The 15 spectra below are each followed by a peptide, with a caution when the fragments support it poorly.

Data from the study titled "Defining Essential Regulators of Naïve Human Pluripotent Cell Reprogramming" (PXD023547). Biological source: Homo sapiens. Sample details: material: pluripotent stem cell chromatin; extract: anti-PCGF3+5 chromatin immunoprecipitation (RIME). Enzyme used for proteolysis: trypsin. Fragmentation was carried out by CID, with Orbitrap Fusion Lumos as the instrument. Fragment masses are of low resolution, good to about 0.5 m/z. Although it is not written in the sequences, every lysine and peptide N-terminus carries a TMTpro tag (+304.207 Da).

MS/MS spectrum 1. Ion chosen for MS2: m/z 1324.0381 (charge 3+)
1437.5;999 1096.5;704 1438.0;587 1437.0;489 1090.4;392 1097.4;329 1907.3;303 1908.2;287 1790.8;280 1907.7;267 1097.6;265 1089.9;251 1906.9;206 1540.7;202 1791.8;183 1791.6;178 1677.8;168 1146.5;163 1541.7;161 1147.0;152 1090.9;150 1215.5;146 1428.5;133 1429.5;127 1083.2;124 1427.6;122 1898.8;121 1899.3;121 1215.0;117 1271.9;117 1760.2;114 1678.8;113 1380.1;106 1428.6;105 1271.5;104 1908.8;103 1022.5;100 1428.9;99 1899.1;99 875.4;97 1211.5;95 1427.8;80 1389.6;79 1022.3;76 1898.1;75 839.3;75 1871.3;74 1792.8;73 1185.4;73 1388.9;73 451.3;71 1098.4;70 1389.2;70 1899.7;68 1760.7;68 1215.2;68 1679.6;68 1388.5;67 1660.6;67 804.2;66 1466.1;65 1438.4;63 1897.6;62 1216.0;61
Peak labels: b21^2 (1437.5); y7 (1096.5); y16^2 (1090.4); y7 iso1 (1097.4); b12 (1790.8); b10 (1540.7); b12 iso1 (1791.6); b11 (1677.8); y17^2 (1146.5); b10 iso1 (1541.7); y18^2 (1215.5); b21-H2O^2 or b21-NH3^2 (1428.5); b9 (1427.6); y19^2 (1271.9); b11 iso1 (1678.8); b20^2 (1380.1); b5 or y5-NH3 (875.4); y8 (1211.5); b6 (1022.3); b11^2 (839.3); b7 (1185.4); y1 (451.3); b11-NH3 (1660.6); b4 (804.2)
What it could be: {"EQQNAFYEILHLPNLTEEQRN[Deamidated]GFIQSLK via the M+1 peak": "55%", "EQQNAFYEILHLPNLTEEQ[Deamidated]RN[Deamidated]GFIQSLK": "15%", "EQQNAFYEILHLPN[Deamidated]LTEEQRN[Deamidated]GFIQSLK": "10%"}

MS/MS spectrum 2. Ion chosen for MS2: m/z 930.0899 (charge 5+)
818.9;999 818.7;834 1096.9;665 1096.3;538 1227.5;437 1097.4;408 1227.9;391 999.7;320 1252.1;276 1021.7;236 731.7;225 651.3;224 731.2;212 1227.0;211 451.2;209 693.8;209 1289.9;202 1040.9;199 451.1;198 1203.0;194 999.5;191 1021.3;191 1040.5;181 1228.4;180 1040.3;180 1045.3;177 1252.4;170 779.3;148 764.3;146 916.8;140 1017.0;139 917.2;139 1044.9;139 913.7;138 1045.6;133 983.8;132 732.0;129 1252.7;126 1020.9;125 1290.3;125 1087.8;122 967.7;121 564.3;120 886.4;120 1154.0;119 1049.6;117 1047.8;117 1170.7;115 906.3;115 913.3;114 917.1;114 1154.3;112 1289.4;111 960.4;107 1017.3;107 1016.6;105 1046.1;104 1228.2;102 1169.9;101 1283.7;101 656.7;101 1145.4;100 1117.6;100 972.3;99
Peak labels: y7 or y16^2 (1096.3); b15^2 (1227.9); y3 (651.3); y18^2 (1227.0); y1 (451.2); b12^2 or y23^3 (1040.5); y4 (779.3); b8^2 (764.3); y2 (564.3); b14^2 (1154.0); y17^2 (1169.9); y19^2 (1283.7)
What it could be: {"FNKDQQSAFYEILNM[Oxidation]PNLN[Deamidated]EEQRNGFIQSLK via the M+1 peak": "55%"}

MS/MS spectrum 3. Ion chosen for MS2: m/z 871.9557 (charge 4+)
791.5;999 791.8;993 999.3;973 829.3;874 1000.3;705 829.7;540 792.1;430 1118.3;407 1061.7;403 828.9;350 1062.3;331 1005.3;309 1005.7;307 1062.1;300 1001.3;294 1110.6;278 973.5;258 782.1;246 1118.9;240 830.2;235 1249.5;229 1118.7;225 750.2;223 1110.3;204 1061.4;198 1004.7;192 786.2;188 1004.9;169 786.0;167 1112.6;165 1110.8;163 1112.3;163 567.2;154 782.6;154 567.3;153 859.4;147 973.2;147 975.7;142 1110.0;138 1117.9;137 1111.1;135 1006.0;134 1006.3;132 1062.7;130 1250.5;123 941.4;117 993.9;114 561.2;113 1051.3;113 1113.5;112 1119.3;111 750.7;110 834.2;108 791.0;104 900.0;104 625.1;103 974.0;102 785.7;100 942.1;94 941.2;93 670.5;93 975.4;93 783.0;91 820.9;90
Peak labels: b14^3 (791.8); y8 (999.3); y20^3 or b15^3 (829.3); y8 iso1 (1000.3); b13^2 (1118.3); b12^2 (1062.3); b11^2 (1005.3); y10 (1249.5); y9 (1112.6); b2 (567.2); b9^2 (859.4); y10 iso1 (1250.5); y4 (561.2); y9 iso1 (1113.5)
What it could be: {"FN[Deamidated]KEQQN[Deamidated]AFYEILHLPNLNEEQR": "55%", "FN[Deamidated]KEQQ[Deamidated]NAFYEILHLPNLNEEQR": "15%", "FN[Deamidated]KEQ[Deamidated]QNAFYEILHLPNLNEEQR": "15%", "FNKEQQ[Deamidated]N[Deamidated]AFYEILHLPNLNEEQR": "5%"}
The doubt is over which residue is modified.

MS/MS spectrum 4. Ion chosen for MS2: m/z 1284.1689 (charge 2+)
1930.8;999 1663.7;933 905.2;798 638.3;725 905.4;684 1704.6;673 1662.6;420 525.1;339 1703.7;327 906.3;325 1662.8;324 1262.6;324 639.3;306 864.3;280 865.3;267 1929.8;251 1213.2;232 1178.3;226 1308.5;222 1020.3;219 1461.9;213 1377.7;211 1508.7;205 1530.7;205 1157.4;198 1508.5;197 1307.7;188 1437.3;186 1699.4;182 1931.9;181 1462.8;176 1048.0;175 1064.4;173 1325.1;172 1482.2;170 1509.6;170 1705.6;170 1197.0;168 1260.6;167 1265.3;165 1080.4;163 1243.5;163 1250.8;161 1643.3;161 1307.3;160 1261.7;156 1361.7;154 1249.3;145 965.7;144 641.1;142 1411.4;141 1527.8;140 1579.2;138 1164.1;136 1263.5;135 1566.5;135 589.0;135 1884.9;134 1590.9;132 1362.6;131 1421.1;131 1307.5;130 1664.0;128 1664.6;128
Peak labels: y9 (905.2); b3 (638.3); b12 (1662.6); b2 (525.1); y16 (1703.7); b3 iso1 (639.3); b5 (864.3); y18 (1929.8); y10 (1020.3); y12 (1307.7); b9 (1260.6); b9 iso1 (1261.7); b10 (1361.7); b10 iso1 (1362.6)
What it could be: {"GYLPEPVTVTWN[Deamidated]SGTLTN[Deamidated]GVR": "65%"}

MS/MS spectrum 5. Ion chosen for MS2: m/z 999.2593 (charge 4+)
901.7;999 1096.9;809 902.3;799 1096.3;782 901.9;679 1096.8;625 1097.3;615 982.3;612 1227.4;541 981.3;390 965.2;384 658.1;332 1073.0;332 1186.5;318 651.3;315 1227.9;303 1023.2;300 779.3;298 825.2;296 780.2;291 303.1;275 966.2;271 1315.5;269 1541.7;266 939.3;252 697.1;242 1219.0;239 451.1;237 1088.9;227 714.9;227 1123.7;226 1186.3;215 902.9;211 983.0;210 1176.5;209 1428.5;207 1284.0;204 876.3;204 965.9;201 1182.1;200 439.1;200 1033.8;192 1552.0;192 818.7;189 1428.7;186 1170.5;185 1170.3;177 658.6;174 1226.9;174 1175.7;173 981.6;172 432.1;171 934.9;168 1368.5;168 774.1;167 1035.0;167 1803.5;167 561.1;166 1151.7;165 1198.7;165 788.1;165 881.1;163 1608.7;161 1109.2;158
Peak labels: y16^2 (1096.9); b12^2 (901.9); y18^2 (1227.4); b7 (1186.5); y3 (651.3); y4 (779.3); b8 (1315.5); b10 (1541.7); y1 (451.1); b9^2 (714.9); b17-H2O^2 (1176.5); b9 (1428.5); y19^2 (1284.0); b5 (876.3); b23^2 (1552.0); y18^3 (818.7); y17^2 (1170.5); b24^2 (1608.7)
What it could be: {"EQQN[Deamidated]AFYEILNM[Oxidation]PNLNEEQRN[Deamidated]GFIQSLK": "25%", "EQ[Deamidated]QNAFYEILNM[Oxidation]PNLNEEQRN[Deamidated]GFIQSLK": "10%", "EQQ[Deamidated]NAFYEILNM[Oxidation]PNLNEEQRN[Deamidated]GFIQSLK": "10%", "EQQN[Deamidated]AFYEILN[Deamidated]M[Oxidation]PNLNEEQRNGFIQSLK": "10%"}
The doubt is over which residue is modified.

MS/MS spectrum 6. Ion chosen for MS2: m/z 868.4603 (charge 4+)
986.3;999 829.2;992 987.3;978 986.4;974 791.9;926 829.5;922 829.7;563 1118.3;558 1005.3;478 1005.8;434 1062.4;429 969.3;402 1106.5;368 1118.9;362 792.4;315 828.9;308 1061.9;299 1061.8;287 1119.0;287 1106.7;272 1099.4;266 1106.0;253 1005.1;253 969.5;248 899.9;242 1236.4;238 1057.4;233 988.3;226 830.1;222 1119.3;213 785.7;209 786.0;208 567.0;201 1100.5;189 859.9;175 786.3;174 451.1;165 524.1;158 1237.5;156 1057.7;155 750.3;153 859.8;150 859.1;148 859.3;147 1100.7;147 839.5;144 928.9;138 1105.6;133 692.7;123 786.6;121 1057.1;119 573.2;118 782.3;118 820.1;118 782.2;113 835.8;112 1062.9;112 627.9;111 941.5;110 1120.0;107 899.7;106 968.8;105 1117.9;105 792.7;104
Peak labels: y8 (986.3); b15^3 (829.2); b13^2 (1118.3); b11^2 (1005.3); b12^2 (1061.8); y9 (1099.4); y10 or y20^2 (1236.4); b2 (567.0); y9 iso1 (1100.5); b6^2 (692.7)
What it could be: {"FN[Deamidated]KEQQNAFYEILHLPNLTEEQR": "45%", "FNKEQQN[Deamidated]AFYEILHLPNLTEEQR": "20%", "FNKEQQ[Deamidated]NAFYEILHLPNLTEEQR": "15%", "FNKEQ[Deamidated]QNAFYEILHLPNLTEEQR": "10%"}
The doubt is over which residue is modified.

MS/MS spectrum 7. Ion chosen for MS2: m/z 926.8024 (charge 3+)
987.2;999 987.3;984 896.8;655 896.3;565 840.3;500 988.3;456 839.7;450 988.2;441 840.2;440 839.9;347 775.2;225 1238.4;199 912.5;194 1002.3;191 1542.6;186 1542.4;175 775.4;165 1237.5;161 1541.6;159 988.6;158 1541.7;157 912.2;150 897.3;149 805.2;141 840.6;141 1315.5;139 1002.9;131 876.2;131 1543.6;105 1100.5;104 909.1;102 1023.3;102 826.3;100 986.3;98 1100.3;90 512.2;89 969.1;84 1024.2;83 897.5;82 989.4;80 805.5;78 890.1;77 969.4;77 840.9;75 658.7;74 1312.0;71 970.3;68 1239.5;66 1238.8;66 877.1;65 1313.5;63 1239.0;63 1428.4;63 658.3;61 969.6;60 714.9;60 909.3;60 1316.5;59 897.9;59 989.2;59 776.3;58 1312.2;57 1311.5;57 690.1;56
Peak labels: y8 (987.2); b12^2 (896.8); b11^2 (840.3); y6 (775.2); b18^2 (1238.4); b14^2 (1002.3); y10 (1237.5); b10 (1541.6); b4 (805.2); b8 (1315.5); b5 (876.2); b6 (1023.3); y9 (1100.3); b6^2 (512.2); b6 iso1 (1024.2); y7 (890.1); y8-H2O (969.4); b5 iso1 (877.1); b9 (1428.4); b8 iso1 (1316.5); b3 (690.1)
What it could be: {"EQQN[Deamidated]AFYEILHLPN[Deamidated]LTEEQR": "65%", "EQQ[Deamidated]NAFYEILHLPN[Deamidated]LTEEQR": "10%", "EQ[Deamidated]QNAFYEILHLPN[Deamidated]LTEEQR": "10%", "EQQN[Deamidated]AFYEILHLPNLTEEQ[Deamidated]R": "5%"}
The doubt is over which residue is modified.

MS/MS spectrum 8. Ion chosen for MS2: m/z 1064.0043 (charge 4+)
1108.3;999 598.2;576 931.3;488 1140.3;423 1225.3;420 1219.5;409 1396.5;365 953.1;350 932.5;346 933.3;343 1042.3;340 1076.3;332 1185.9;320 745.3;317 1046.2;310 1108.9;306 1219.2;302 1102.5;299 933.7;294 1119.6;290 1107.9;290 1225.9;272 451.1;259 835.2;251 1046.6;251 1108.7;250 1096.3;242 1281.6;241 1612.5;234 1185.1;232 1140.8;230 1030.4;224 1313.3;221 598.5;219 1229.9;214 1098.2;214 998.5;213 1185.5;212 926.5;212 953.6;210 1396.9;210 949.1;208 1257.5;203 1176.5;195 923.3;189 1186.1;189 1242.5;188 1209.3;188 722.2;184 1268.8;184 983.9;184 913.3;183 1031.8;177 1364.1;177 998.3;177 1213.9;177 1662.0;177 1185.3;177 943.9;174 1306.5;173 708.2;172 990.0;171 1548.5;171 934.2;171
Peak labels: y2 (598.2); y5 (931.3); y9 (1396.5); y5 iso1 (932.5); y19^2 (1185.9); y3 (745.3); y1 (451.1); b13^2 (835.2); y6 (1030.4); y16^2 (998.5); y19-H2O^2 (1176.5); b6 (923.3); y20^2 (1242.5); y14^2 or y5-H2O (913.3)
What it could be: {"TDADSESDNSDNNTIFVQGLGEGVSTDQVGEFFK + a sodium ion in place of a proton (+21.982 Da) (site open)": "40%"}

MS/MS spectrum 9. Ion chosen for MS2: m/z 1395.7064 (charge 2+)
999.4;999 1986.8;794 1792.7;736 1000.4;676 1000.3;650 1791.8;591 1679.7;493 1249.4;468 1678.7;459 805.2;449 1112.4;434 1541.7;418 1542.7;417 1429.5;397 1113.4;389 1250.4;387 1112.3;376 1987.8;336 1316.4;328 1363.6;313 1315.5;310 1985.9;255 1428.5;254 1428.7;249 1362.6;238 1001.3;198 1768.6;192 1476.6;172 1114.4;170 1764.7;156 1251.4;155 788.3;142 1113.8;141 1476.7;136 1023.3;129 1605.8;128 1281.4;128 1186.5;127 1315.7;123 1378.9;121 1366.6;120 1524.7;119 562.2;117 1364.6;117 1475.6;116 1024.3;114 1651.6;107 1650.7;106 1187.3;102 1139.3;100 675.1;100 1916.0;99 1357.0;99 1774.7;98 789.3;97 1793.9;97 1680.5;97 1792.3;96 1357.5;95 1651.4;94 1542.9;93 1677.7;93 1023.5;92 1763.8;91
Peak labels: y8 (999.4); y8 iso1 (1000.3); b12 (1791.8); b11 iso1 (1679.7); y10 (1249.4); b11 (1678.7); b4 (805.2); y9 (1112.4); b10 (1541.7); b10 iso1 (1542.7); y10 iso1 (1250.4); b8 (1315.5); y16 (1985.9); b9 (1428.5); y11 (1362.6); y6 or b4-NH3 (788.3); b6 (1023.3); b7 (1186.5); b10-NH3 (1524.7); b2 (562.2); y12 (1475.6); a11 (1650.7); b7 iso1 (1187.3); y5 (675.1); a12 (1763.8)
What it could be: {"EQQN[Deamidated]AFYEILHLPNLNEEQR": "80%", "EQQ[Deamidated]NAFYEILHLPNLNEEQR": "10%", "EQ[Deamidated]QNAFYEILHLPNLNEEQR": "5%"}
The doubt is over which residue is modified.

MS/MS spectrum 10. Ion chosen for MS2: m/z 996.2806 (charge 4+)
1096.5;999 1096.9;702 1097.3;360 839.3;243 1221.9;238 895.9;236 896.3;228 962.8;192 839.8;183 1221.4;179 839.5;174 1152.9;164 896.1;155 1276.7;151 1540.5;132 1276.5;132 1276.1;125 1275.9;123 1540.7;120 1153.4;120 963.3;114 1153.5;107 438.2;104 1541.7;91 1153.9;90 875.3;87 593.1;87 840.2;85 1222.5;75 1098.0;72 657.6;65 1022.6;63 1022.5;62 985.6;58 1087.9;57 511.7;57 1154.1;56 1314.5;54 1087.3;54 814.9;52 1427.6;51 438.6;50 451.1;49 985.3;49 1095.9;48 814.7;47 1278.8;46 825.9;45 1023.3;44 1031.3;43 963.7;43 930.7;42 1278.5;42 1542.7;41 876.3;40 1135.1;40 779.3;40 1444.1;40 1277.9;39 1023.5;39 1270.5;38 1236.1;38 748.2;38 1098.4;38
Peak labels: y16^2 (1096.9); b11^2 (839.3); y18^2 (1221.9); b12^2 (895.9); b21^3 (962.8); y17^2 (1152.9); b10 (1540.5); b5 (875.3); b7^2 (593.1); b8 (1314.5); b9 (1427.6); y1 (451.1); b5 iso1 (876.3); y4 (779.3)
What it could be: {"EQQNAFYEILHLPNLNEEQRN[Deamidated]GFIQSLK": "45%", "EQQNAFYEILHLPNLNEEQRNGFIQ[Deamidated]SLK": "15%", "EQQNAFYEILHLPNLNEEQRNGFIQSLK via the M+1 peak": "10%", "EQQNAFYEILHLPN[Deamidated]LNEEQRNGFIQSLK": "5%"}

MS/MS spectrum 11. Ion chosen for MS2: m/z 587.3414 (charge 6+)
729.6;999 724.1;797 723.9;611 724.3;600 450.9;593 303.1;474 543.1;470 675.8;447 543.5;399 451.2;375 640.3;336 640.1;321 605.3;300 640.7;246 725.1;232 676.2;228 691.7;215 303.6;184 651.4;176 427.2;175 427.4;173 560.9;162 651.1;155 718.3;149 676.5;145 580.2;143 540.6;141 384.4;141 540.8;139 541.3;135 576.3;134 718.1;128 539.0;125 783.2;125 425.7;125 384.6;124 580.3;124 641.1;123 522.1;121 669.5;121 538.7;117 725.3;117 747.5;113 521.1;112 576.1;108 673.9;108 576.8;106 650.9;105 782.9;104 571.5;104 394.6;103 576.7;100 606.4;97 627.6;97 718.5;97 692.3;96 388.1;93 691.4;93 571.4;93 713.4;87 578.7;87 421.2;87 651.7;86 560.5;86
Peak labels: b8^2 or y11^3 (723.9); y3^2 (303.1); y1 (451.2); b6^2 (640.1); y3 (605.3); y3 iso1 (606.4)
What it could be: {"KLNDAQAPKEEDN[Deamidated]NKPGK via the M+1 peak": "35%", "KLN[Deamidated]DAQAPKEEDNNKPGK via the M+1 peak": "25%", "KLNDAQAPKEEDNN[Deamidated]KPGK via the M+1 peak": "10%", "KLNDAQ[Deamidated]APKEEDNNKPGK via the M+1 peak": "5%"}

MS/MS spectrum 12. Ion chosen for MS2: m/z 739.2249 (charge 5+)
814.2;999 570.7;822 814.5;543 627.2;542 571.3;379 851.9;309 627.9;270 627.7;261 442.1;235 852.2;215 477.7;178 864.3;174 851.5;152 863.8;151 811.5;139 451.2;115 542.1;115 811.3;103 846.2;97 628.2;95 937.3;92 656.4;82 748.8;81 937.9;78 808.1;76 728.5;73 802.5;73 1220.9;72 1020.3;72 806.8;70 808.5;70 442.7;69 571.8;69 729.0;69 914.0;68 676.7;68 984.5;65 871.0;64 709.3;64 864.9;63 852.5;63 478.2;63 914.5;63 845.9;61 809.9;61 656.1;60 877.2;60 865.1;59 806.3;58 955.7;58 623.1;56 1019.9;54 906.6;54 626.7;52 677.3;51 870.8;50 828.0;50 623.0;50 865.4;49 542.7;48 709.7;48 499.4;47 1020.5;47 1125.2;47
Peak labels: b10^2 (863.8); y1 (451.2); y13^3 (656.4); b8^2 (748.8); b13^2 (1020.5)
What it could be: {"NGFIQSLKDDPSQ[Deamidated]SANLLAEAKK": "30%", "NGFIQSLKDDPSQSAN[Deamidated]LLAEAKK": "20%", "N[Deamidated]GFIQSLKDDPSQSANLLAEAKK": "20%", "NGFIQ[Deamidated]SLKDDPSQSANLLAEAKK": "10%"}
The doubt is over which residue is modified.

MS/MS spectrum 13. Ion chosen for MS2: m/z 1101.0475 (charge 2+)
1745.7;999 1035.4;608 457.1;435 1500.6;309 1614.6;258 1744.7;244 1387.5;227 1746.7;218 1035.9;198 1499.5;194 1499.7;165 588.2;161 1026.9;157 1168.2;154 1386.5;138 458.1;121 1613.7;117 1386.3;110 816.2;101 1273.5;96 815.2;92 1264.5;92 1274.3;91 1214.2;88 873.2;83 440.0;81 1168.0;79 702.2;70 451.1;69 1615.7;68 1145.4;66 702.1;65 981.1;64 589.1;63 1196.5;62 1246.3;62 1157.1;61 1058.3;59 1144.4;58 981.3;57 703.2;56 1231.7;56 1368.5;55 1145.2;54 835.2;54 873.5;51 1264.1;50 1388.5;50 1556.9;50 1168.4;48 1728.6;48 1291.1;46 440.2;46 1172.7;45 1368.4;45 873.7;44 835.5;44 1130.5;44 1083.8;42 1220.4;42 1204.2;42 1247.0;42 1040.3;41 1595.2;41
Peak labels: y4 (457.1); b12 (1744.7); b10 (1499.5); y5 (588.2); b9 (1386.5); y4 iso1 (458.1); b11 (1613.7); b5-H2O (816.2); b8 (1273.5); y7 (815.2); b8 iso1 (1274.3); y4-NH3 (440.0); y6 (702.2); y5 iso1 (589.1); b7 (1144.4); b6 (981.3); b9-H2O (1368.5); y10 (1220.4); y9-NH3 (1040.3)
What it could be: {"DQQSAFYEILNMPNLN": "90%"}

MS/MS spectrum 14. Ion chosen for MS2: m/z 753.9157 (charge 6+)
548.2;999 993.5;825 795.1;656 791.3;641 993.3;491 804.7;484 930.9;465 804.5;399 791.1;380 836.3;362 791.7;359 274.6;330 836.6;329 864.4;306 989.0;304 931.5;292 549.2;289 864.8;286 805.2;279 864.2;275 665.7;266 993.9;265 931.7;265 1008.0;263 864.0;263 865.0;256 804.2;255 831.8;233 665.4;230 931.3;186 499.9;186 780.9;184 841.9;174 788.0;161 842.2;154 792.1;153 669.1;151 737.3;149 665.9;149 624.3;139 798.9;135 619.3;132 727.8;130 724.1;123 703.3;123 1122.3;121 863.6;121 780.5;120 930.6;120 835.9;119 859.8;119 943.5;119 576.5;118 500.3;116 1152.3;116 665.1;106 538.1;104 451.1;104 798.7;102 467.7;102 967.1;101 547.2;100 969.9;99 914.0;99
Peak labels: y2 (548.2); y21^3 (930.9); y2^2 (274.6); b10^2 (864.4); y2 iso1 (549.2); y9^2 (805.2); b4 (737.3); b3 (624.3); y3 (619.3)
What it could be: {"N[Deamidated]GFIQSLKDDPSQSANVLGEAQKLNDSQAPK via the M+1 peak": "25%", "N[Deamidated]GFIQSLKDDPSQSANVLGEAQKLN[Deamidated]DSQAPK": "5%", "N[Deamidated]GFIQSLKDDPSQSAN[Deamidated]VLGEAQKLNDSQAPK": "5%"}

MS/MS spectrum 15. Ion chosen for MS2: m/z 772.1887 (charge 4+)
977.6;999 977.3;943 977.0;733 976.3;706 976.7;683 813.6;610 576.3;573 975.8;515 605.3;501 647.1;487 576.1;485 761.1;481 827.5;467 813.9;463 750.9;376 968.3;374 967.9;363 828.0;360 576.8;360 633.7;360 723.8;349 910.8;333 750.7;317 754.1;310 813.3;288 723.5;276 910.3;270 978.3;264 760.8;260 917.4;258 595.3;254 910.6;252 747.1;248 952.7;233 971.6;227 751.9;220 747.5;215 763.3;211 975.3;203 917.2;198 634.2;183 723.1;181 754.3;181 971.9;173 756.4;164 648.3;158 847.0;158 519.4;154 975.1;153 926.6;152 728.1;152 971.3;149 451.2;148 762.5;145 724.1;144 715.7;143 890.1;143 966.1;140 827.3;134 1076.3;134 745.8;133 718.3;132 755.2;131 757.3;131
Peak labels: y3 (605.3); y14^3 (813.9); b12^2 (968.3); b14^3 (828.0); b8^2 or y11^3 (723.8); b11^2 (910.8); b6 (917.4); y1 (451.2); b4 (718.3)
What it could be: {"LNDAQAPKEEDN[Deamidated]NKPGK": "70%", "LNDAQAPKEEDNN[Deamidated]KPGK": "10%", "LNDAQAPKEEDNNKPGK via the M+1 peak": "5%", "LNDAQ[Deamidated]APKEEDNNKPGK": "5%"}